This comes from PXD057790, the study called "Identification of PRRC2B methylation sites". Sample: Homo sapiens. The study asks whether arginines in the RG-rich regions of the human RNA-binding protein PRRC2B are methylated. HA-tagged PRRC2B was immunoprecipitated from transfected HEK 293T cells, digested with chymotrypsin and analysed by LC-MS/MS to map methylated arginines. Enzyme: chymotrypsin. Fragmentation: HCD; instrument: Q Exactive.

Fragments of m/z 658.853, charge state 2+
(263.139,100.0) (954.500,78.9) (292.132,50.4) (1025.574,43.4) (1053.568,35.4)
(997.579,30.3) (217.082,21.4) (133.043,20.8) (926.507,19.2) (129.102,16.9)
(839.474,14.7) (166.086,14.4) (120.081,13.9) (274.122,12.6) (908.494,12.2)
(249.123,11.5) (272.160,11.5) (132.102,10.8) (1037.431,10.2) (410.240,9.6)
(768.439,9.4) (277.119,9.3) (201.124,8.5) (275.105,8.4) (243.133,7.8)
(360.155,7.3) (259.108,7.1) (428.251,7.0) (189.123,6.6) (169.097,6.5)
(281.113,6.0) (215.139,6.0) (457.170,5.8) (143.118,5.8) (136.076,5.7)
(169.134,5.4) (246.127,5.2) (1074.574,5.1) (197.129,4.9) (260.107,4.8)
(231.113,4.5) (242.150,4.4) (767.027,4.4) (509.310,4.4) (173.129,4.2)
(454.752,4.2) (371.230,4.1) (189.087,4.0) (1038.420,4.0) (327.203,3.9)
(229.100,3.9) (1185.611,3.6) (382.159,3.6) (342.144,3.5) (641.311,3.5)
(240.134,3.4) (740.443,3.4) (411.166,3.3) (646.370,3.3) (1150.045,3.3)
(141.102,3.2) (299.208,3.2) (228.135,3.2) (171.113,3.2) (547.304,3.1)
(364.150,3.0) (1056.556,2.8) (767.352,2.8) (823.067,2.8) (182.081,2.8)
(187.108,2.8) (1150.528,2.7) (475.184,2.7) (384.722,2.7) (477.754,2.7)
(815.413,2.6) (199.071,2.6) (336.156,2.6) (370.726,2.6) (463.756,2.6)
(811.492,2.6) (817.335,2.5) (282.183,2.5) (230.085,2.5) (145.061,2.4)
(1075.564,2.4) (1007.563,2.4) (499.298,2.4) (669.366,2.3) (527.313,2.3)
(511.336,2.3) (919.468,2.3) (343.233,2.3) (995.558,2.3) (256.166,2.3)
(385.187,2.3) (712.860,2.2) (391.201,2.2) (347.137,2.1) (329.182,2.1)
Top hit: LEGVRNVASVC(+57.02)L
How sure: 0.99
Also possible: none
Calculated mass: 1315.6918 Da
Share of listed intensity explained: 33%
Measured neutral mass: 1315.691 Da
Fragment ions:
132.102: y1+
292.132: y2+
391.201: y3+
1074.574: y10+
243.133: b2+
669.366: b6+
768.439: b7+
384.722: b7++
839.474: b8+
926.507: b9+
463.756: b9++
1025.574: b10+
1185.611: b11+
274.122: y2-H2O+
1056.556: y10-H2O+
908.494: b9-H2O+
454.752: b9-H2O++
1007.563: b10-H2O+
215.139: a2+
272.160: a3+
740.443: a7+
997.579: a10+
347.137: internal-SVC(+57.02)
133.043: immonium C(cam)